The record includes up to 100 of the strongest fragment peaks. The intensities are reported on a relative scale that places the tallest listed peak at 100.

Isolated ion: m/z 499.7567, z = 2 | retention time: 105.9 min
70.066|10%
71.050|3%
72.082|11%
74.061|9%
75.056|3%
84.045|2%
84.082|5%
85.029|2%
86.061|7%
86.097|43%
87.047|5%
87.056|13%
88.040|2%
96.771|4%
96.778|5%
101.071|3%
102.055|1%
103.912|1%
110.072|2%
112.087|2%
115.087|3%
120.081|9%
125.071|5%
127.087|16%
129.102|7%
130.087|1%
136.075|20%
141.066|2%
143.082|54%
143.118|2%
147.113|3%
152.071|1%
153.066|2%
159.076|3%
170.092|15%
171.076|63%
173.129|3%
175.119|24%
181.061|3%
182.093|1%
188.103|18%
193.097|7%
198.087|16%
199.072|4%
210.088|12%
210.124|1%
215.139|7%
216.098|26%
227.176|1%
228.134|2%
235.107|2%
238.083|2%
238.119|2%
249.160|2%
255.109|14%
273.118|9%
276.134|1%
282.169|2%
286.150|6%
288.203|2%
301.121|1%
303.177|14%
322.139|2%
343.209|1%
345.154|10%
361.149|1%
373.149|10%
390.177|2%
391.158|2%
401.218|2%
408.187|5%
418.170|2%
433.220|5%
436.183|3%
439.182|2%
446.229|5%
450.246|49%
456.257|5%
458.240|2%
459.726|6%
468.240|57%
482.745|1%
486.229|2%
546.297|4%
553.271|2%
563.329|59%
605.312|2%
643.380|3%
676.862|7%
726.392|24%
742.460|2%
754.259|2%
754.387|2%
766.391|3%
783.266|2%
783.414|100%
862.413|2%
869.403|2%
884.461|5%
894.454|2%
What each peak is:
175.119 → y1
303.177 → y2
450.246 → y3
563.329 → y4
282.169 → y4 2+
726.392 → y5
783.414 → y6
884.461 → y7
216.098 → b2
273.118 → b3
436.183 → b4
286.150 → y2-NH3
433.220 → y3-NH3
766.391 → y6-NH3
198.087 → b2-H2O
255.109 → b3-H2O
418.170 → b4-H2O
87.056 → a1
188.103 → a2
408.187 → a4
141.066 → int(TG-H2O)
159.076 → int(TG)
276.134 → int(FQ)
322.139 → int(TGY)
74.061 → imm(T)
84.045 → imm(Q-NH3)
86.097 → imm(L/I)
101.071 → imm(Q)
112.087 → imm(R-NH3)
120.081 → imm(F)
136.075 → imm(Y)
Hits:
1. [Carbamidomethyl]-GTGYLFQR [85%]
Chemical formula: C45H67N13O13
Calculated monoisotopic mass: 997.4981 Da
Precursor error: +0.7 ppm
Share of listed intensity explained: 54%
Cleavages seen: 7 of 7
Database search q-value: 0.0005
Stretches of unproven order: none

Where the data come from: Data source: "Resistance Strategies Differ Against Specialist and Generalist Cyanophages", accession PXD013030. Sample conditions: organism: Synechococcus; treatment: cyanophage infection. The digesting enzyme was trypsin. Instrument: Q Exactive, HCD.